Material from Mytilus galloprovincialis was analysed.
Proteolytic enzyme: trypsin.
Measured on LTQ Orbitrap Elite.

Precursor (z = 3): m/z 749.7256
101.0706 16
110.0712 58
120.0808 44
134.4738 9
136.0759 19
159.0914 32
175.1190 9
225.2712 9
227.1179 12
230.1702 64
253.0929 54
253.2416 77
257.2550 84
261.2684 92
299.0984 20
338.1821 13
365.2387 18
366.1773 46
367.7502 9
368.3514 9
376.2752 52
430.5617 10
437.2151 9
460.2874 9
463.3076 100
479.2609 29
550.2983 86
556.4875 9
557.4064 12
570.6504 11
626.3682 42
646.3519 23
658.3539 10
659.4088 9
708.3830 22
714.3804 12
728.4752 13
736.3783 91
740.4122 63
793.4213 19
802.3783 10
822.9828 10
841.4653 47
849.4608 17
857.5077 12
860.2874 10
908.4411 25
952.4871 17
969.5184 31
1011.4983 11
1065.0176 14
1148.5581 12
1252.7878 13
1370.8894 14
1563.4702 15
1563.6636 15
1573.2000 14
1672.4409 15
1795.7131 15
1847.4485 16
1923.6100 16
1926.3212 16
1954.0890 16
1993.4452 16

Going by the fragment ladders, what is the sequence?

With m/z 749.7256 and charge 3+, the precursor has a neutral mass of 2246.155 Da.

y ions read from the C-terminal end; the starting point is water plus a proton (19.018):
y1 376.2752: +357.2574 = K(+229.16)
y2 463.3076: +87.0324 = S
y3 626.3682: +163.0606 = Y
y4 740.4122: +114.0440 = N
y5 841.4653: +101.0531 = T
y6 969.5184: +128.0531 = Q
Whole peptide (MH+) minus the last y ion: 1277.64 = residues left unassigned

Stepping through the b ions from the N-terminus, beginning from a proton (1.007):
b2 253.0929: +252.0856 = a gap that could be D + H
b3 366.1773: +113.0844 = L/I
b4 479.2609: +113.0836 = L/I
b5 550.2983: +71.0374 = A
b6 736.3783: +186.0800 = W
b7 849.4608: +113.0825 = L/I

Between the cleavages of b 849.4608 and y 969.5184, by the precursor mass: 429.19 = residues left unassigned

Combined: (252.0856 Da)LLAWL(429.19 Da)QTNYSK(+229.16). These steps give only the mass of each gap. Leu and Ile weigh the same, so both are written L.

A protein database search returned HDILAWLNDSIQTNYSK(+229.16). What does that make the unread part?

Gap 252.0856 -> HD (252.086)
Gap 429.19 -> NDSI (429.186)
Its calculated mass is 2246.153 Da, and the precursor gives 2246.155.

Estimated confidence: 99%
Ions assigned:
463.3076,y_2
736.3783,b_6
550.2983,b_5
230.1702,whole tag
740.4122,y_4
110.0712,imm. H
253.0929,b_2
376.2752,y_1
841.4653,y_5
366.1773,b_3
626.3682,y_3
159.0914,imm. W
969.5184,y_6
479.2609,b_4
708.3830,a_6
136.0759,imm. Y
952.4871,y_6-NH3
849.4608,b_7
101.0706,imm. Q
338.1821,a_3